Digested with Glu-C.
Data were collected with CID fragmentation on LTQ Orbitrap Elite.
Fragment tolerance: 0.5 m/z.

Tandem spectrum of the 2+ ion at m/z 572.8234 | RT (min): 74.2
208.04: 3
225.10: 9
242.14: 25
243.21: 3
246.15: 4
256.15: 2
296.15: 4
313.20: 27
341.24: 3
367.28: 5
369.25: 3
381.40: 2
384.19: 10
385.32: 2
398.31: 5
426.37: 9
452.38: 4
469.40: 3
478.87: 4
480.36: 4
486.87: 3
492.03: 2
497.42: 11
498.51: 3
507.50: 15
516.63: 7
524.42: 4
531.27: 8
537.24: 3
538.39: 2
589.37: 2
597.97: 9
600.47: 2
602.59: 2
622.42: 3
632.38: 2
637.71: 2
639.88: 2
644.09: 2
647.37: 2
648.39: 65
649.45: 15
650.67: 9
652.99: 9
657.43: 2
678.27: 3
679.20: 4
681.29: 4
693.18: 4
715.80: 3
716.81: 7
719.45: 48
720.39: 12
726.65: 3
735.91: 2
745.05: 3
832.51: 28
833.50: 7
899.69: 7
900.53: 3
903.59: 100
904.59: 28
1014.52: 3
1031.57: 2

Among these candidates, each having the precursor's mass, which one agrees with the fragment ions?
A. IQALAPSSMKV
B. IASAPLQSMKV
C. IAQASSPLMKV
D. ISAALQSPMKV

A fits best. Count the b and y ions that match: 14 for A, 6 for B, 9 for C and 4 for D.

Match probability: 99%
Peaks accounted for: 225.10 (b2-NH3), 242.14 (b2), 296.15 (b3-NH3), 313.20 (b3), 398.31 (a4), 426.37 (b4), 452.38 (y9^2), 469.40 (a5), 480.36 (b5-NH3), 497.42 (b5), 498.51 (b5+i), 507.50 (y10-H2O^2), 648.39 (y6), 649.45 (y6+i), 719.45 (y7), 720.39 (y7+i), 832.51 (y8), 833.50 (y8+i), 903.59 (y9), 904.59 (y9+i), 1031.57 (y10)